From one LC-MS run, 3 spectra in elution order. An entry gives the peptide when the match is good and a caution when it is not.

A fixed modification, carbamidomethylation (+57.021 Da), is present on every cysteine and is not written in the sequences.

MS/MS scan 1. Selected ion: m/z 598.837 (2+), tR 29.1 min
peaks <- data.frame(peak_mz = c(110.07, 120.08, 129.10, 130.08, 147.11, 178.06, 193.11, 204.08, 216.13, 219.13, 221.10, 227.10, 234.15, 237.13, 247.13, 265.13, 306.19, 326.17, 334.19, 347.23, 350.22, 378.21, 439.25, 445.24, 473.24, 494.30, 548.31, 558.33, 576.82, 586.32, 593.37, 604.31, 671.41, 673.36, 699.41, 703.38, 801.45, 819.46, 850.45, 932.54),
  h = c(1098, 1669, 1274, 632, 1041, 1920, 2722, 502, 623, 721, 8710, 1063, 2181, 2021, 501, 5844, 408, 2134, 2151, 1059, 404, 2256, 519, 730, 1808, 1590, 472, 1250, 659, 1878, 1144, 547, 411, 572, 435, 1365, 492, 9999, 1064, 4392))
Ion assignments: y1 (147.11); y2 (234.15); y3 (347.23); y4 (494.30); y5 (593.37); y7 (819.46); y8 (932.54); b2 (265.13); b3 (378.21); b5 (604.31); b6 (703.38); b7 (850.45); y1-H2O (129.10); y1-NH3 (130.08); y2-H2O (216.13); y7-H2O (801.45); a2 (237.13); a3 (350.22); internal PE (227.10); internal PEV (326.17); internal LPEV (439.25); internal PEVF (473.24); internal PEVFL (586.32); internal PEVFLS (673.36); H immonium (110.07); F immonium (120.08)
Peptide call: (+26.02)-THLPEVFLSK - about even

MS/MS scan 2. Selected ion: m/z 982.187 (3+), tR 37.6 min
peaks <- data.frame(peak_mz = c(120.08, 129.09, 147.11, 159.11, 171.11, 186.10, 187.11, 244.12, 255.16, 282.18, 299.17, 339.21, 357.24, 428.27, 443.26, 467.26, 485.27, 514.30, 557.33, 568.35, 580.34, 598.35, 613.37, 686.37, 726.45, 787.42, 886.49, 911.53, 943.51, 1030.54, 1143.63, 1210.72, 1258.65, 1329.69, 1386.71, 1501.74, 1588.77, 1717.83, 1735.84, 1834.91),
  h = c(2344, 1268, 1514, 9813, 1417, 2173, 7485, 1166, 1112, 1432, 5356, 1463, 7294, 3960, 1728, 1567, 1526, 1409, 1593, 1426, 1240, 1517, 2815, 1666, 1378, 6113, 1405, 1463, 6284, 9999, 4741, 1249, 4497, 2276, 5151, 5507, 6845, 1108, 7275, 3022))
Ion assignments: y1 (147.11); y5 (557.33); y6 (686.37); y7 (787.42); y8 (886.49); y9 (943.51); y10 (1030.54); y11 (1143.63); y12 (1258.65); y13 (1329.69); y14 (1386.71); b2 (187.11); b5 (485.27); b6 (598.35); y17-NH3 (1717.83); b4-H2O (339.21); b5-H2O (467.26); b6-H2O (580.34); a2 (159.11); internal LG (171.11); internal LGQ (299.17); F immonium (120.08)
Peptide call: SVLGQLGITK(+114.03)VFSNGADLSGVTEEAPLK - highly likely
Modifications: glutarylation on K10
Molecular formula: C130H214N32O45
From protein: Alpha-1-antitrypsin (SERPINA1, P01009)

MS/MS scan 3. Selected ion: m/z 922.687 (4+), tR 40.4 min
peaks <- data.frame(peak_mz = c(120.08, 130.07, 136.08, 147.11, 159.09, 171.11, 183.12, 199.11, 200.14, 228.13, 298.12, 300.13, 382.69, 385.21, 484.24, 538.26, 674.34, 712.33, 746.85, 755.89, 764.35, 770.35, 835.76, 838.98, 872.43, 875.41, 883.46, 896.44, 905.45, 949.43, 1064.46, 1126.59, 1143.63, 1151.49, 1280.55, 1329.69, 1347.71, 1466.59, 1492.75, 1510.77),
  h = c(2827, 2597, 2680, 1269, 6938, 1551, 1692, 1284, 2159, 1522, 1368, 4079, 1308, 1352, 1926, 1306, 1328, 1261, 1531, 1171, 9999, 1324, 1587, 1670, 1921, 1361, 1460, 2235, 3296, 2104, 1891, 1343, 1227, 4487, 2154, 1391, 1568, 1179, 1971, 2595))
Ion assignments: y1 (147.11); y4 (538.26); y6 (764.35); y6++ (382.69); y8 (949.43); y9 (1064.46); y10 (1151.49); y11 (1280.55); y12 (1466.59); b10 (1143.63); b12 (1347.71); b13 (1510.77); b13++ (755.89); b16++ (905.45); b10-NH3 (1126.59); b12-H2O (1329.69); b13-H2O (1492.75); b16-H2O++ (896.44); internal AV (171.11); internal QV-CO (200.14); internal QV (228.13); internal PSDIA (484.24); F immonium (120.08); Y immonium (136.08); W immonium (159.09)
Peptide call: NQVSLTCLVKGFYPSDIAVEWESN(+0.98)GQPENNYK - highly likely
Modifications: deamidation on N24
Molecular formula: C163H243N41O55S

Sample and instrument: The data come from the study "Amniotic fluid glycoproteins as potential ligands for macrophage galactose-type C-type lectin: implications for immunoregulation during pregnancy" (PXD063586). The sample is from Homo sapiens. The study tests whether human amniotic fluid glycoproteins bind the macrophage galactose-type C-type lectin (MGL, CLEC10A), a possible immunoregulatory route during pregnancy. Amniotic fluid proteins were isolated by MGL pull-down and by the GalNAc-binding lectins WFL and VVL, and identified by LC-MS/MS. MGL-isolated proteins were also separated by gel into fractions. Recorded for this sample: material: amniotic fluid. Proteins were proteolysed with trypsin. Spectrometer: Orbitrap Exploris 480.